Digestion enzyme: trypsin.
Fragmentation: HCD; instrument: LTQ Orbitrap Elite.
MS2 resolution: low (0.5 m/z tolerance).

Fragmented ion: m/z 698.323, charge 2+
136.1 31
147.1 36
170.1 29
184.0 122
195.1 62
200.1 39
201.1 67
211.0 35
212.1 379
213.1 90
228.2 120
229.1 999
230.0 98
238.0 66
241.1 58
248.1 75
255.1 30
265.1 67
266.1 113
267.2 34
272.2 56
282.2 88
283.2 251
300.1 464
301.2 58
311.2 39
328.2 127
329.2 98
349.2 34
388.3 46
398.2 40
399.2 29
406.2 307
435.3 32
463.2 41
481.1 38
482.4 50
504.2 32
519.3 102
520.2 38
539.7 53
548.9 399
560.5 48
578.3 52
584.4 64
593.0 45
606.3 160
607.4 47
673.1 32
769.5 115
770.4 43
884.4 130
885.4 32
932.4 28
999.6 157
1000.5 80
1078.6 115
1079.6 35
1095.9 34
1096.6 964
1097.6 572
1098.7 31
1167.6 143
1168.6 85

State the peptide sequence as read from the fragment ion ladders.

The neutral mass is 1394.631 Da for the 2+ precursor at m/z 698.323.

y series (read from the C-terminus; start 19.018, water plus a proton):
y1 147.1: +128.1 = K/Q
y2 248.1: +101.0 = T
y3 349.2: +101.1 = T
y4 406.2: +57.0 = G
y5 519.3: +113.1 = L/I
y6 606.3: +87.0 = S
y7 769.5: +163.2 = Y
y8 884.4: +114.9 = D
y9 999.6: +115.2 = D
y10 1096.6: +97.0 = P
y11 1167.6: +71.0 = A
Difference between MH+ and the last y ion: 228.0 = perhaps D + L/I, or E + V, or M + P, or N + N (order unknown)

b series, read from the N-terminus, beginning at a proton (1.007):
b2 229.1: +228.1 = perhaps D + L/I, or E + V, or M + P, or N + N (order unknown)
b3 300.1: +71.0 = A

What the steps support is [gap 228.1]APDDYSLGTT(K/Q); they leave the rest open. L = Leu or Ile.

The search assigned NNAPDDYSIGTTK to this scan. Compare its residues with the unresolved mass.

The gap of 228.1 is NN, calculated 228.086.
The whole peptide comes to 1394.631 Da, against 1394.631 measured.

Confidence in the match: near certain
Fragment matches: 136.1: Imm-Y | 147.1: y1 | 201.1: a2 | 212.1: b2-NH3 | 229.1: b2 | 248.1: y2 | 272.2: a3 | 282.2: b3-H2O | 283.2: b3-NH3 | 300.1: b3 | 349.2: y3 | 388.3: y4-H2O | 406.2: y4 | 519.3: y5 | 520.2: y5 13C | 548.9: y10^2 | 584.4: y11^2 | 606.3: y6 | 607.4: y6 13C | 769.5: y7 | 770.4: y7 13C | 884.4: y8 | 885.4: y8 13C | 999.6: y9 | 1000.5: y9 13C | 1078.6: y10-H2O | 1079.6: y10-H2O 13C | 1096.6: y10 | 1097.6: y10 13C | 1167.6: y11 | 1168.6: y11 13C